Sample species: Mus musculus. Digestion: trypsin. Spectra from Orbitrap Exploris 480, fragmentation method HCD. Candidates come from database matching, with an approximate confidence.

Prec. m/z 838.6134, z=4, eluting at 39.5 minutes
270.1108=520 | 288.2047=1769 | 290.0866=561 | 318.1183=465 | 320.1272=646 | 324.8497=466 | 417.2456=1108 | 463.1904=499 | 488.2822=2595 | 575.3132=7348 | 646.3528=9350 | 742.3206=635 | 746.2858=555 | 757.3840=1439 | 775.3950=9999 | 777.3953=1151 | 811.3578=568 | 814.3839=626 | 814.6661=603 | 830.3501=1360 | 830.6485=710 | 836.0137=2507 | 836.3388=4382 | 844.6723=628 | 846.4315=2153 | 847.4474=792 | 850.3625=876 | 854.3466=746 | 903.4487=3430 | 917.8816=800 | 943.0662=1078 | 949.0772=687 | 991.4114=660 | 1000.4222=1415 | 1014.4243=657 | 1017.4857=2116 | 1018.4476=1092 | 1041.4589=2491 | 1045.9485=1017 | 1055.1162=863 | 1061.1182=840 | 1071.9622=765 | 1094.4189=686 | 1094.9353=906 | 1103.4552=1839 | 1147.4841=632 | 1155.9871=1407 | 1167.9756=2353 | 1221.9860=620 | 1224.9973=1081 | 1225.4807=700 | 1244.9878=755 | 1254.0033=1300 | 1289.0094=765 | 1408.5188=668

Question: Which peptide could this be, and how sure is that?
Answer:
  TAM[+15.9949]STPHVAEPAENEHDEQDENGAEASAELR [99%]

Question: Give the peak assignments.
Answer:
- y2, 288.2047
- y3, 417.2456
- y4, 488.2822
- y5, 575.3132
- y6, 646.3528
- y7, 775.3950
- y8, 846.4315
- y9, 903.4487
- y10, 1017.4857
- y21^2, 1155.9871
- b3, 320.1272
- b7, 742.3206
- b10, 1041.4589
- b19^2, 1045.9485
- b20^2, 1103.4552
- b21^2, 1167.9756
- b22^2, 1224.9973
- b23^3, 836.0137
- b24^2, 1289.0094
- y7-H2O, 757.3840
- y21-NH3^2, 1147.4841
- b20-NH3^2, 1094.9353
- b23-NH3^2, 1244.9878

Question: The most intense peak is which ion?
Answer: m/z 775.3950 is due to y7, that is, the last 7 residues (EASAELR), charge 1+.

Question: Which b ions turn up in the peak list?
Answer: b3, b7, b10, b19, b20, b21, b22, b23 and b24.

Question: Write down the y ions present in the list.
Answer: y2, y3, y4, y5, y6, y7, y8, y9, y10 and y21.

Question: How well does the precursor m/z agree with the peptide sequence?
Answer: Expected m/z 838.6130; deviation +0.5 ppm.